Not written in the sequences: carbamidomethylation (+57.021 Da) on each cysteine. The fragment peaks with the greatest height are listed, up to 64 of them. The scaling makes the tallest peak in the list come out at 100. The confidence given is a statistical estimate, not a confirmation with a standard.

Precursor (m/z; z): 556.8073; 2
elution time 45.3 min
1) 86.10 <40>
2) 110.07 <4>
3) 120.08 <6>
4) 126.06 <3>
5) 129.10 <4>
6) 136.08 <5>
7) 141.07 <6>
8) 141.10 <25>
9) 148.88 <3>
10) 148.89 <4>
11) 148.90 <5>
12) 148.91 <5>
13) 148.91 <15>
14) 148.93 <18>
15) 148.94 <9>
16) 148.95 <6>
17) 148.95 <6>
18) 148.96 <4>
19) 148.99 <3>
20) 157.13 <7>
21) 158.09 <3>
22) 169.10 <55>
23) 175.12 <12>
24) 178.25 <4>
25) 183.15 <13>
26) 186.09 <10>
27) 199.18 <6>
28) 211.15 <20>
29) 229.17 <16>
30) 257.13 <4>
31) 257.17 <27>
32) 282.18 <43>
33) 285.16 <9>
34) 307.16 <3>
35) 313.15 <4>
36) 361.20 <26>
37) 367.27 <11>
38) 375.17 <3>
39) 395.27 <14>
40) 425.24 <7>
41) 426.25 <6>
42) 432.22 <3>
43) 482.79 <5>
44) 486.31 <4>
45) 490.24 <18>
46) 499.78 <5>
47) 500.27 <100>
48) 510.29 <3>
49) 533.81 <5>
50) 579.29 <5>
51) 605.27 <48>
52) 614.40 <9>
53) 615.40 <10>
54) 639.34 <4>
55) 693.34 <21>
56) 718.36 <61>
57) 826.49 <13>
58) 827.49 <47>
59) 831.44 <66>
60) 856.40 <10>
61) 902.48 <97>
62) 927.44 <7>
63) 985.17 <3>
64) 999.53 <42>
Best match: IPALIDEWR (firm, 99%)
Modified residues: none
Elemental formula: C52H81N13O14
Calculated monoisotopic mass: 1111.6026 Da
Share of listed intensity explained: 66%
Bond coverage: 8 of 8
Neutral mass: 1111.600 Da
Termini: one end was not made by the enzyme
Stretches of unproven order: none
Ions assigned: y1 175.12; y2 361.20; y3 490.24; y4 605.27; y5 718.36; y6 831.44; y7 902.48; y8 999.53; y8²⁺ 500.27; b2 211.15; b3 282.18; b4 395.27; y1-NH3 158.09; a2 183.15; a4 367.27; internal PA-CO 141.10; internal PA 169.10; internal PALID 510.29; internal PALIDE 639.34; L/I immonium 86.10

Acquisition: The sample was sourced from Prevotella intermedia ATCC 25611 = DSM 20706. Sample conditions: strain: ATCC 25611. The protease used was trypsin. Instrument for these spectra: Orbitrap Fusion Lumos.